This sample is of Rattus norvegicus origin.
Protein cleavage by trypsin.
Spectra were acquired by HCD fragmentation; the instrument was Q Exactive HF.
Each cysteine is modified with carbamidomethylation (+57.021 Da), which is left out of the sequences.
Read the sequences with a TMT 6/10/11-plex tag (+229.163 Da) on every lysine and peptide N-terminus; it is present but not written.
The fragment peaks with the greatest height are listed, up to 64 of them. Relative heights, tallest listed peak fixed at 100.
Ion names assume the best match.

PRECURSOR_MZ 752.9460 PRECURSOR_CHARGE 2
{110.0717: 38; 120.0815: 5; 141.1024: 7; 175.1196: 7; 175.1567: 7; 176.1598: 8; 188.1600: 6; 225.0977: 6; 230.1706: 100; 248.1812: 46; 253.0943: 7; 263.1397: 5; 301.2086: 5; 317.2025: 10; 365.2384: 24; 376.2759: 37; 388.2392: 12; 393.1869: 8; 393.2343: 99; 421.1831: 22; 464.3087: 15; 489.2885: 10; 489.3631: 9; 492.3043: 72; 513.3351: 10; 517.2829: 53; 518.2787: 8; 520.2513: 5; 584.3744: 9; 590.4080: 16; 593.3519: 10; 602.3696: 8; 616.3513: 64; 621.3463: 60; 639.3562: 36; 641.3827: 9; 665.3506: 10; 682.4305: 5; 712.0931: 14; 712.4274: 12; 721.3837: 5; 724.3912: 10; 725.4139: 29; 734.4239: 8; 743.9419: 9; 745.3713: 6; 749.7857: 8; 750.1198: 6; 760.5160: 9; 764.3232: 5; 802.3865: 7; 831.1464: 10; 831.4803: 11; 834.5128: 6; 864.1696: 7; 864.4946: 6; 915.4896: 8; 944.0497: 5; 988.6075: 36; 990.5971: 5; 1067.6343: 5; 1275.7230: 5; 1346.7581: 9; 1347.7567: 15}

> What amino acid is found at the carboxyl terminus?
K (lysine).

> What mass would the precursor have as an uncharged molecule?
With 1.00728 as the proton mass, (m/z − 1.00728) × 2 = 1503.877 Da.

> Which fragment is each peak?
376.28 [y(1) +K], 489.36 [y(2) +L], 590.41 [y(3) +T], 760.52 [y(5) +GI], 988.61 [y(7) +PM], 317.20 [b(1) +S], 388.24 [b(2) +A], 517.28 [b(3) +E], 745.37 [b(5) +PM], 915.49 [b(7) +GI], 489.29 [a(3)], 743.94 [parent-18^2+], 230.17 [tag ion]

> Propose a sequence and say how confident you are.
SAEPMGITLK
Match probability: 0.99

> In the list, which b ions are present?
b1, b2, b3, b5 and b7.

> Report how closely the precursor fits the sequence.
Since the calculated m/z is 752.9441, the error works out to +2.5 ppm.

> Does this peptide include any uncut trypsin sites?
None.

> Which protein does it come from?
55 kDa erythrocyte membrane protein (Mpp1, Q6F6B2), residues 78 to 87.